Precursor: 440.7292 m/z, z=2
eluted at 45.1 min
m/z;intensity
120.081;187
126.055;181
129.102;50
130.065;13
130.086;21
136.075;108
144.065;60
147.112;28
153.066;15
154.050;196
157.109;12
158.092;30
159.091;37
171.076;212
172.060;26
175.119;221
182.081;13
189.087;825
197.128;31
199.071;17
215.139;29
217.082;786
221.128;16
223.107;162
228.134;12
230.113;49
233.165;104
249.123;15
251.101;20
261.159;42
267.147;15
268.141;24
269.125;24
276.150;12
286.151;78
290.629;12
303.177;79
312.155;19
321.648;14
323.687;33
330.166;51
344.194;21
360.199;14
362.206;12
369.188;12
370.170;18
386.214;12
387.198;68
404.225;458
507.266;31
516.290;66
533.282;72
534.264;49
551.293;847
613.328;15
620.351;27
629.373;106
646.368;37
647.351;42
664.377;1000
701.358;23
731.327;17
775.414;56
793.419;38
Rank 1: SELFTQR
Est. probability: 0.99
Other possibilities: none
Monoisotopic mass: 879.4450 Da | Error: -1.3 ppm | Matched intensity: 77% | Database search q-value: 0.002 | Observed mass: 879.444 Da | Termini: one end was not made by the enzyme
Peak labels: 175.119 = y1, 303.177 = y2, 404.225 = y3, 551.293 = y4, 276.150 = y4(2+), 664.377 = y5, 793.419 = y6, 217.082 = b2, 330.166 = b3, 157.109 = y1-H2O, 158.092 = y1-NH3, 286.151 = y2-NH3, 386.214 = y3-H2O, 387.198 = y3-NH3, 533.282 = y4-H2O, 534.264 = y4-NH3, 267.147 = y4-H2O(2+), 646.368 = y5-H2O, 647.351 = y5-NH3, 323.687 = y5-H2O(2+), 775.414 = y6-H2O, 199.071 = b2-H2O, 312.155 = b3-H2O, 189.087 = a2, 221.128 = internal FT-CO, 230.113 = internal TQ, 233.165 = internal LF-CO, 249.123 = internal FT, 261.159 = internal LF, 344.194 = internal LFT-H2O, 362.206 = internal LFT, 120.081 = F immonium

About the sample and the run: Sample organism: Marchantia polymorpha. Cleaved with trypsin. The mass spectrometer used was Orbitrap Exploris 480, with HCD as the fragmentation method.